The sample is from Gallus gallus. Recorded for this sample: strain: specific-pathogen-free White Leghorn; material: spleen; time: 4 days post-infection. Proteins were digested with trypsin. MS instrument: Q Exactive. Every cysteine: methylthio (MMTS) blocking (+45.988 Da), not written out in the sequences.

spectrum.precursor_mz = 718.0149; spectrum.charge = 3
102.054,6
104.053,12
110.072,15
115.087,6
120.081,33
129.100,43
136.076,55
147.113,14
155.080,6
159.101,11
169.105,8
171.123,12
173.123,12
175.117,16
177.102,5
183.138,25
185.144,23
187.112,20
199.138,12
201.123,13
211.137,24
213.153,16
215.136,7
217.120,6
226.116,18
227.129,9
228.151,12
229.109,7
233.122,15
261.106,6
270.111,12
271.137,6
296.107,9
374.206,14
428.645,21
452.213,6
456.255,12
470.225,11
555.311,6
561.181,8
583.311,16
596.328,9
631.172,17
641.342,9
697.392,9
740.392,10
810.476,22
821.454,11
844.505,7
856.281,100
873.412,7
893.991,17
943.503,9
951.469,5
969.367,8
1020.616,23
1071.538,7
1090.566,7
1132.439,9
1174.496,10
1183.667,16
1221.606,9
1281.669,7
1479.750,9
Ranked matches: {"VKPGDTVIPLYIPQCGECK": "high, 90%"}
Elemental formula: C94H154N22O27S4
Calculated monoisotopic mass: 2151.0237 Da
Cleavages seen: 8 of 18
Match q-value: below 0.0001
Observed mass: 2151.023 Da
Residues whose order the peaks leave open: V1-V7, P9-L10, P13-Q14, C15-E17
Peak annotations: 102.054 [Imm-E], 136.076 [Imm-Y], 147.113 [y(1)], 270.111 [internal PGD], 296.107 [y(2)], 374.206 [internal PLY], 428.645 [y(7)^2], 470.225 [internal PGDTV], 561.181 [internal PQCGE], 583.311 [internal PGDTVI], 631.172 [y(5)], 697.392 [b(7)], 810.476 [b(8)], 856.281 [y(7)], 969.367 [y(8)], 1020.616 [b(10)], 1132.439 [y(9)], 1183.667 [b(11)]